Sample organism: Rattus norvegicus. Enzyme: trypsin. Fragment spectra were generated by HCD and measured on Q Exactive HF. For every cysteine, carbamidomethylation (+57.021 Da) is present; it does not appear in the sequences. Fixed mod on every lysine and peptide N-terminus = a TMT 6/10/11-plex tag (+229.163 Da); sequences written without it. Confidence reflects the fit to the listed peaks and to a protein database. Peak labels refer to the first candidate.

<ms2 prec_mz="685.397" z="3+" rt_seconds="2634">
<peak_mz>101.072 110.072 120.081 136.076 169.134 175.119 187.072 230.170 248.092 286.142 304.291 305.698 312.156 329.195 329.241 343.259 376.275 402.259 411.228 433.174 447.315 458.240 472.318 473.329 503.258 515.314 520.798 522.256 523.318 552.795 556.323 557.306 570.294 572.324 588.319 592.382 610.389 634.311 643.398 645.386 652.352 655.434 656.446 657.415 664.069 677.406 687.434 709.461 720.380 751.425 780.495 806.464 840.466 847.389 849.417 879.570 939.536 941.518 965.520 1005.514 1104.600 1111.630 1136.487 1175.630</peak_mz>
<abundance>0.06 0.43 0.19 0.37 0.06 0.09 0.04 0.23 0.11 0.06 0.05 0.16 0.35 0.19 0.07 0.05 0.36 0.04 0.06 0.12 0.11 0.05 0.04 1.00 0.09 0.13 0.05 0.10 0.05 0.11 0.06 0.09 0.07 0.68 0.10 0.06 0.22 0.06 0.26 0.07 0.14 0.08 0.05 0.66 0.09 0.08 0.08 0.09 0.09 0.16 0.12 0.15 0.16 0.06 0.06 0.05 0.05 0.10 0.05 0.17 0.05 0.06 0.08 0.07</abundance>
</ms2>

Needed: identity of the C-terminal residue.
Lysine, symbol K.

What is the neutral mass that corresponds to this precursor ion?
2053.169 Da, obtained as 3 × (m/z − 1.00728).

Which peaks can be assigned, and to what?
376.275  y1
473.329  y2
610.389  y3
305.698  y3 2+
709.461  y4
780.495  y5
879.570  y6
343.259  b1
720.380  b4
1005.514  b7
1104.600  b8
1175.630  b9
592.382  y3-H2O
941.518  b7-CH4SO
1111.630  b9-CH4SO
664.069  precursor-CH4SO 3+
286.142  int(LGD)
433.174  int(M[Oxidation]LGD)
110.072  imm. H
230.170  tag ion

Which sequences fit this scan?
IETM[Oxidation]LGDVAVAVHPK 99%

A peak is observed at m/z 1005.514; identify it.
m/z 1005.514 represents b7, namely the first 7 residues (IETMLGD), charge 1+.

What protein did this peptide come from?
Valine--tRNA ligase (Vars1, Q04462), residues 538 to 552; the same sequence is also encoded elsewhere (other genes: 1).

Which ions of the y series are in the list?
y1, y2, y3, y4, y5 and y6.

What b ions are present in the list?
b1, b4, b7, b8 and b9.